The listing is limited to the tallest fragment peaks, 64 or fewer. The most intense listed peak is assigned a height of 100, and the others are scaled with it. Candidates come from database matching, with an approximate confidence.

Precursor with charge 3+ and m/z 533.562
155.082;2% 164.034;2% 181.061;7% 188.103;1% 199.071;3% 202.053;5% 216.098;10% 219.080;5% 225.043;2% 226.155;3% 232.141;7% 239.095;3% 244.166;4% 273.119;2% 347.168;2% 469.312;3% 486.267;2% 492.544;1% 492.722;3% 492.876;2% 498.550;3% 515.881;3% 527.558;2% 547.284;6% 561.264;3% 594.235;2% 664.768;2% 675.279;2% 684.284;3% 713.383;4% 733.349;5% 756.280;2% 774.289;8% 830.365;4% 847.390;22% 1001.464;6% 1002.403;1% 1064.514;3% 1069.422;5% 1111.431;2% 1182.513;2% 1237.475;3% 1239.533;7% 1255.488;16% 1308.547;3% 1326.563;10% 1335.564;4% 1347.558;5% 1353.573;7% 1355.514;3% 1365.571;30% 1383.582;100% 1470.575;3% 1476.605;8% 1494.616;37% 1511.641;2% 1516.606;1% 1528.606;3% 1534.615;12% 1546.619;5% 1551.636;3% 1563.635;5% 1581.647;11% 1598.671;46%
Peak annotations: 244.166 (y(2) +PK), 486.267 (y(5) +GQG), 1069.422 (y(12)), 1182.513 (y(13) +L), 1239.533 (y(14) +G), 1326.563 (y(15) +S), 1383.582 (y(16) +G), 1511.641 (y(17) +Q), 216.098 (b(2) +SQ), 273.119 (b(3) +G), 1355.514 (b(16)), 226.155 (y(2)-H2O), 1308.547 (y(15)-H2O), 1365.571 (y(16)-H2O), 1494.616 (y(17)-NH3), 199.071 (b(2)-NH3), 188.103 (a(2)), 527.558 (parent-H2O^3), 1598.671 (parent), 155.082 (internal GP)
Suggested sequence: SQGSGLSSGGAGEGQGPK, carrying a calcium ion in place of two protons (+37.947 Da) at an undetermined site (40%); else something else (60%)
Precursor neutral mass: 1597.664 Da

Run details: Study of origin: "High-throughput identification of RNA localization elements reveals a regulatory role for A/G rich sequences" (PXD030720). The material is from Mus musculus. Sample conditions: material: RNA pull-down eluate from differentiated neuronal cell lysate; extract: desthiobiotinylated RNA affinity purification. The digestion used trypsin. What were the spectra measured on? Q Exactive HF. Fragment peaks have been charge-reduced to 1+ wherever their charge could be determined.